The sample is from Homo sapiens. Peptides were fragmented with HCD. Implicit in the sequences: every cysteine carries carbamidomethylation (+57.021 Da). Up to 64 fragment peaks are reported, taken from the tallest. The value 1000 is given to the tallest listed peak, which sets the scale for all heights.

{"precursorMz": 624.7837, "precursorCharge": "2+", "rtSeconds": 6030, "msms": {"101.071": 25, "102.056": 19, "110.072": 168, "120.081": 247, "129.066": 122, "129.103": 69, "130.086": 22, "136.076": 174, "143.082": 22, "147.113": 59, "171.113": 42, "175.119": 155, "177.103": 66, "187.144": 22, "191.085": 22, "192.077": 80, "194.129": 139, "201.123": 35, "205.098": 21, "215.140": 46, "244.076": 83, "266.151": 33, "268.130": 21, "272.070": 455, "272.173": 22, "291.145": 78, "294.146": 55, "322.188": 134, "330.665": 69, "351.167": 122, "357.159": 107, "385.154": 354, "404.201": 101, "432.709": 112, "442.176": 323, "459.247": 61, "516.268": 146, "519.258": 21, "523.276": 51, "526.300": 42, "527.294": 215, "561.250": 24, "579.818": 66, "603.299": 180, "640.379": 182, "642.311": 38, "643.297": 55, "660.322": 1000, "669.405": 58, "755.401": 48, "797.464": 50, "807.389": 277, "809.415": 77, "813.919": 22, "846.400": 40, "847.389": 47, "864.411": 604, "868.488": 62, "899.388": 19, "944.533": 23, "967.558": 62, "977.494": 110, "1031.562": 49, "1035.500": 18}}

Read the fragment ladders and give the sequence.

The precursor at m/z 624.7837 with charge 2+ has a neutral mass of 1247.553 Da.

Here is the y series, read from the C-terminus and starting from water plus a proton (19.018):
y1 175.119: +156.101 = R
y2 322.188: +147.069 = F
y3 459.247: +137.059 = H
y4 516.268: +57.021 = G
y5 603.299: +87.031 = S
y6 660.322: +57.023 = G
y7 807.389: +147.067 = F
y8 864.411: +57.022 = G
y9 977.494: +113.083 = L/I
MH+ minus the last y ion: 271.07 = residues left unassigned

b ions, from the N-terminus, starting at a proton (1.007):
b ion 272.070: +271.063 = residues left unassigned
b ion 385.154: +113.084 = L/I
b ion 442.176: +57.022 = G

From these steps alone: <271.063>LGFGSGHFR. L = Leu or Ile.

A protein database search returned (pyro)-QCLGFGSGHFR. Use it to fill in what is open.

271.063 = (pyro)-QC(cam) (calculated 271.063)
The whole peptide comes to 1247.551 Da, against 1247.553 measured.

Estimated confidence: 0.99
What each peak is:
immonium Q: 101.071
immonium H: 110.072
immonium F: 120.081
int. LG: 171.113
y1: 175.119
int. GF-CO: 177.103
int. GF: 205.098
a2: 244.076
b2: 272.070
y2: 322.188
y6²⁺: 330.665
a3: 357.159
b3: 385.154
y7²⁺: 404.201
y8²⁺: 432.709
b4: 442.176
y3: 459.247
y4: 516.268
y5: 603.299
y6-H2O: 642.311
y6-NH3: 643.297
y6: 660.322
y7: 807.389
y8-H2O: 846.400
y8-NH3: 847.389
y8: 864.411
y9: 977.494